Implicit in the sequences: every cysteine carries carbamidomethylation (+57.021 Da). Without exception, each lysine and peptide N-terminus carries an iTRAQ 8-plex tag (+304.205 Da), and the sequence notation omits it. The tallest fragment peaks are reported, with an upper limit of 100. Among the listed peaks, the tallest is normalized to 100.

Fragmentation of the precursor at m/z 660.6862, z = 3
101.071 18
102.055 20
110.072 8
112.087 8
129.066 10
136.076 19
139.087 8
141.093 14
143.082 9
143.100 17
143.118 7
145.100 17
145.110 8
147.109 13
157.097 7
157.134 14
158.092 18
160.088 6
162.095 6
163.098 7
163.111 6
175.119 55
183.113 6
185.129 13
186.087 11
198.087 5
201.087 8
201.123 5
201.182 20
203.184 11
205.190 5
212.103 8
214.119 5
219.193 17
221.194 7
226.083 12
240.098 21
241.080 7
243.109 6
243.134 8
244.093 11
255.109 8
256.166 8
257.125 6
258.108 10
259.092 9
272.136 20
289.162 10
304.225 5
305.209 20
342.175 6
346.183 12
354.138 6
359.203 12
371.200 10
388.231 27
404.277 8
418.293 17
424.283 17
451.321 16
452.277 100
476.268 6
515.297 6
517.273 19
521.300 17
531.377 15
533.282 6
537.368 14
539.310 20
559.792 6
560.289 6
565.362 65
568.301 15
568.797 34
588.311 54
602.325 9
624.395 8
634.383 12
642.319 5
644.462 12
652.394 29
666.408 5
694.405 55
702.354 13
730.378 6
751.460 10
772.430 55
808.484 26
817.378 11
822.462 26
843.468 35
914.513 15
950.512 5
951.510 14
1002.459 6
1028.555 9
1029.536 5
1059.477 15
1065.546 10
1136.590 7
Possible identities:
1. FSLVGIGGQDLNEGNR: very high
Precursor mass error: -0.6 ppm
Matched intensity: 30%
Measured neutral mass: 1979.037 Da
Stretches of unproven order: G8-Q9, L11-E13
Peak identities: 101.071 imm. Q, 102.055 imm. E, 112.087 imm. R-NH3, 158.092 y1-NH3, 175.119 y1, 243.109 internal-GGQ, 272.136 y2-NH3, 289.162 y2, 346.183 y3, 424.283 a1, 452.277 b1, 521.300 b2-H2O, 539.310 b2, 624.395 a3, 634.383 b3-H2O, 652.394 b3, 702.354 y6, 751.460 b4, 808.484 b5, 817.378 y7, 1002.459 y9, 1059.477 y10

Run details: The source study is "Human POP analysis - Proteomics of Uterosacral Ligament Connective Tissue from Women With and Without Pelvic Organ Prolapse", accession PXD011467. Species: Homo sapiens. Conditions of this sample: material: uterosacral ligament connective tissue. Peptides were generated by digestion with trypsin. Spectrometer: Q Exactive.